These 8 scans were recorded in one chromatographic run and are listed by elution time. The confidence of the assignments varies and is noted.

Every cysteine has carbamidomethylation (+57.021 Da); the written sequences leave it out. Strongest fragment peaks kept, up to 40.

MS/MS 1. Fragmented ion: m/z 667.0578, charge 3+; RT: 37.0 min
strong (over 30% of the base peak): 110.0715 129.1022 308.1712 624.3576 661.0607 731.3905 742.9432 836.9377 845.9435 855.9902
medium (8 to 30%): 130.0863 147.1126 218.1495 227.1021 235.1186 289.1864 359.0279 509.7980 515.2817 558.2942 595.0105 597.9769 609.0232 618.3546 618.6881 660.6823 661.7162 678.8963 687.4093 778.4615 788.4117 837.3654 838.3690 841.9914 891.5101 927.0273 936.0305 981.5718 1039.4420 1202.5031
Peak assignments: 147.1126 is y1 +K, 218.1495 is y2 +A, 289.1864 is y3 +A, 515.2817 is y5 +PE, 981.5718 is y10, 509.7980 is b10²⁺, 678.8963 is b14²⁺, 742.9432 is b15²⁺ +K, 855.9902 is b17²⁺ +PE, 891.5101 is b18²⁺ +A, 927.0273 is b19²⁺ +A, 129.1022 is y1-H2O, 130.0863 is y1-NH3
Candidate: QAPARPAVARPVAAKPEAAK
Probability: 90%
Calculated monoisotopic mass: 1998.1487 Da

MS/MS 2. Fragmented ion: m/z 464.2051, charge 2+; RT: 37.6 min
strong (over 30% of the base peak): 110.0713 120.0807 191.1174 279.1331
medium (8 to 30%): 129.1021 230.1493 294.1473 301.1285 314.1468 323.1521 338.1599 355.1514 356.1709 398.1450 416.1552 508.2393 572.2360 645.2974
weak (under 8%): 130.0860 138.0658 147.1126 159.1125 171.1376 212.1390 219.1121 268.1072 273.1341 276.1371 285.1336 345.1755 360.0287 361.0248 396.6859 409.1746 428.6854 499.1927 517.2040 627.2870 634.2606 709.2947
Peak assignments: 147.1126 is y1 +K, 294.1473 is y2 +M[+15.9949], 409.1746 is y3 +D, 572.2360 is y4 +Y, 709.2947 is y5 +H, 355.1514 is y5²⁺, 428.6854 is y6²⁺ +F, 219.1121 is b2 +AF, 356.1709 is b3 +H, 634.2606 is b5 +YD, 129.1021 is y1-H2O, 130.0860 is y1-NH3, 230.1493 is y2-CH4SO, 276.1371 is y2-H2O, 345.1755 is y3-CH4SO, 508.2393 is y4-CH4SO, 645.2974 is y5-CH4SO, 323.1521 is y5-CH4SO²⁺, 396.6859 is y6-CH4SO²⁺, 338.1599 is b3-H2O, 191.1174 is a2, 273.1341 is internal HY-CO, 285.1336 is internal FH, 301.1285 is internal HY, 416.1552 is internal HYD, 110.0713 is imm. H, 120.0807 is imm. F
Candidate: AFHYDM[+15.9949]K
Probability: 99%
Calculated monoisotopic mass: 926.3956 Da

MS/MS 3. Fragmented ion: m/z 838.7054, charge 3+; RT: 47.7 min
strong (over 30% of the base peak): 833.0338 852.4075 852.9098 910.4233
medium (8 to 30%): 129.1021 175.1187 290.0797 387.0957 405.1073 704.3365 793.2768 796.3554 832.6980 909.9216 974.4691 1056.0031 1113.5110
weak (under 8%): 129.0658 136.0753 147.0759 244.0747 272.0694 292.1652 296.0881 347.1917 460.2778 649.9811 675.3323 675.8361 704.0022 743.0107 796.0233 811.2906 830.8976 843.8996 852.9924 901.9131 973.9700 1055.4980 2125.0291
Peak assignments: 175.1187 is y1 +R, 675.3323 is y13²⁺, 852.4075 is y16²⁺ +PEQ, 909.9216 is y17²⁺ +D, 973.9700 is y18²⁺ +K, 1055.4980 is y19²⁺ +Y, 704.0022 is y19³⁺, 290.0797 is b2 +EC, 405.1073 is b3 +D, 811.2906 is b6 +YKD, 843.8996 is y16-NH3²⁺, 272.0694 is b2-H2O, 387.0957 is b3-H2O, 793.2768 is b6-H2O, 832.6980 is p-H2O³⁺, 833.0338 is p-NH3³⁺, 292.1652 is internal YK, 136.0753 is imm. Y, 675.8361 is y13²⁺ M+1, 704.3365 is y19³⁺ M+1, 852.9098 is y16²⁺ M+1, 910.4233 is y17²⁺ M+1
Candidate: ECDYKDPEQAATGECTATVGRR
Probability: 90%
Calculated monoisotopic mass: 2513.0911 Da

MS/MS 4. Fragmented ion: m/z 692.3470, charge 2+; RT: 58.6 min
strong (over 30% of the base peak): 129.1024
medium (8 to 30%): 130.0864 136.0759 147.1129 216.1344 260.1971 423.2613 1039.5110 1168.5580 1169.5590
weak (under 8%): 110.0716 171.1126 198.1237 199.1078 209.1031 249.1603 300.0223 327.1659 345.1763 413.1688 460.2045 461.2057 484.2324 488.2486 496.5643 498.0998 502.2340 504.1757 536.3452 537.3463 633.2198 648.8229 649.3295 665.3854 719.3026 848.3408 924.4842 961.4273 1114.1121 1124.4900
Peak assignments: 147.1129 is y1 +K, 260.1971 is y2 +I, 423.2613 is y3 +Y, 536.3452 is y4 +I, 665.3854 is y5 +E, 924.4842 is y7 +CV, 1039.5110 is y8 +D, 1168.5580 is y9 +E, 648.8229 is y10²⁺ +K, 216.1344 is b2 +SK, 345.1763 is b3 +E, 460.2045 is b4 +D, 719.3026 is b6 +CV, 848.3408 is b7 +E, 961.4273 is b8 +I, 1124.4900 is b9 +Y, 129.1024 is y1-H2O, 130.0864 is y1-NH3, 198.1237 is b2-H2O, 199.1078 is b2-NH3, 327.1659 is b3-H2O, 502.2340 is internal CVEI, 504.1757 is internal EDCV, 136.0759 is imm. Y, 649.3295 is y10²⁺ M+1, 1169.5590 is y9 M+1
Candidate: SKEDCVEIYIK
Probability: 99%
Calculated monoisotopic mass: 1382.6752 Da

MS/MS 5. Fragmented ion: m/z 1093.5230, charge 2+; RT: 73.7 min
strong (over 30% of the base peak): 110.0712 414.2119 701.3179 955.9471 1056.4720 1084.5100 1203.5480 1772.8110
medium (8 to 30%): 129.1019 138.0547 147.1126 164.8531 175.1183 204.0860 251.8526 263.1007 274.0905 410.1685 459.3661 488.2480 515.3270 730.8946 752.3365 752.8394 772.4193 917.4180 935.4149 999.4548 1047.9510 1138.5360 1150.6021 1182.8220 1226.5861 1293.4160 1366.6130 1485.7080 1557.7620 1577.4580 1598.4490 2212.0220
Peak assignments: 147.1126 is y1 +K, 1138.5360 is y10, 1485.7080 is y13 +FSI, 1772.8110 is y16 +SEA, 414.2119 is b3 +LYH, 701.3179 is b6 +SEA, 935.4149 is b8 +FS, 1366.6130 is b12, 129.1019 is y1-H2O, 917.4180 is b8-H2O, 1084.5100 is p-H2O²⁺, 110.0712 is imm. H
Candidate: LYHSEAFSINFGDTEEAKK
Probability: 90%
Calculated monoisotopic mass: 2185.0328 Da

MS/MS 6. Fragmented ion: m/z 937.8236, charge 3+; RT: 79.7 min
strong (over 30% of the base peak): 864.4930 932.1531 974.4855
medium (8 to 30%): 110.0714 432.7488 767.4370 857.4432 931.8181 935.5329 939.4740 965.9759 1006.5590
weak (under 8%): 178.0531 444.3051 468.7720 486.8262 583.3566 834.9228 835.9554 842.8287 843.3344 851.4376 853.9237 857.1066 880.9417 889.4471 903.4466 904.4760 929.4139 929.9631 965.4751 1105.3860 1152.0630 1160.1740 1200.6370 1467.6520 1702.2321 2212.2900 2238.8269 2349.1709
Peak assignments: 583.3566 is y5, 767.4370 is y7 +PS, 864.4930 is y8 +P, 432.7488 is y8²⁺, 935.5329 is y9 +A, 1006.5590 is y10 +A, 1200.6370 is y12 +GH, 857.1066 is y24³⁺, 834.9228 is b15²⁺, 903.4466 is b16²⁺ +H, 974.4855 is b18²⁺ +AA, 929.9631 is b17-H2O²⁺, 965.4751 is b18-H2O²⁺, 965.9759 is b18-NH3²⁺, 931.8181 is p-H2O³⁺, 932.1531 is p-NH3³⁺, 110.0714 is imm. H, 857.4432 is y24³⁺ M+1
Candidate: ELGPEQLTHHLQEVGHAAPPSPPLTR
Probability: 90%
Calculated monoisotopic mass: 2810.4464 Da

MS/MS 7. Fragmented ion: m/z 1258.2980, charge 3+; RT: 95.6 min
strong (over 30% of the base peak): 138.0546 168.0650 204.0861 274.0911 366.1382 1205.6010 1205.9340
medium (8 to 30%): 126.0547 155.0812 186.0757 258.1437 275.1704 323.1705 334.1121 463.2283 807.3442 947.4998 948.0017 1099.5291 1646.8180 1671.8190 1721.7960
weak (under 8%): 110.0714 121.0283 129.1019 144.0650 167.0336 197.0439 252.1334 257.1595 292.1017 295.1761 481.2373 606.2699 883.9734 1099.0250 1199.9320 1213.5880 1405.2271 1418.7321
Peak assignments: 275.1704 is y2 +QK, 606.2699 is y5 +SED, 807.3442 is y7 +SN, 1721.7960 is y16, 1099.0250 is y20²⁺, 1646.8180 is y30²⁺, 1205.6010 is y34³⁺, 481.2373 is b6, 129.1019 is y1-H2O, 257.1595 is y2-H2O, 258.1437 is y2-NH3, 463.2283 is b6-H2O, 110.0714 is imm. H, 1099.5291 is y20²⁺ M+1, 1205.9340 is y34³⁺ M+1
Candidate: GTPGPAPNSWTLAVNLPLHQPSASLTCVVSNSEDQK
Probability: 60%

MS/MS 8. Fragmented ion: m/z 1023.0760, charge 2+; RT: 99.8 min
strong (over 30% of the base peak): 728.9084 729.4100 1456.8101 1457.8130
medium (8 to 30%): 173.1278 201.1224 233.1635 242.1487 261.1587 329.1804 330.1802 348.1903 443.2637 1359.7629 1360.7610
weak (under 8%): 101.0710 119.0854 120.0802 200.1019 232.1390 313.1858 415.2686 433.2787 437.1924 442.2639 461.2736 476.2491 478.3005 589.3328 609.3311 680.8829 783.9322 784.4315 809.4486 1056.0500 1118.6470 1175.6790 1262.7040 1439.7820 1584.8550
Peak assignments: 232.1390 is y2 +GR, 609.3311 is y5 +TLY, 809.4486 is y7 +TV, 1118.6470 is y10 +PVL, 1175.6790 is y11 +G, 1262.7040 is y12 +S, 1359.7629 is y13 +P, 1456.8101 is y14 +P, 728.9084 is y14²⁺, 1584.8550 is y15 +Q, 261.1587 is b2 +LF, 348.1903 is b3 +S, 461.2736 is b4 +L, 589.3328 is b5 +Q, 1439.7820 is y14-NH3, 783.9322 is y15-H2O²⁺, 784.4315 is y15-NH3²⁺, 330.1802 is b3-H2O, 443.2637 is b4-H2O, 233.1635 is a2, 433.2787 is a4, 173.1278 is internal SL-CO, 201.1224 is internal SL, 242.1487 is internal LQ, 329.1804 is internal SLQ, 476.2491 is internal FSLQ, 101.0710 is imm. Q, 120.0802 is imm. F, 729.4100 is y14²⁺ M+1, 1360.7610 is y13 M+1, 1457.8130 is y14 M+1
Candidate: LFSLQPPSGPVLTVTLYGR
Probability: 99%
Calculated monoisotopic mass: 2044.1357 Da

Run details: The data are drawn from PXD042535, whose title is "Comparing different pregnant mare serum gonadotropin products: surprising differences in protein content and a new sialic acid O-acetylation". The sample under study is from Equus caballus. The study compares the protein composition and the site-specific N-glycosylation of four commercial pregnant mare serum gonadotropin (equine chorionic gonadotropin) products by proteomics. Each product is one run, analysed for protein identification and glycopeptides. Recorded for this sample: material: pregnant mare serum gonadotropin product; product: company D. Peptides were generated by digestion with trypsin. Data acquired on Q Exactive.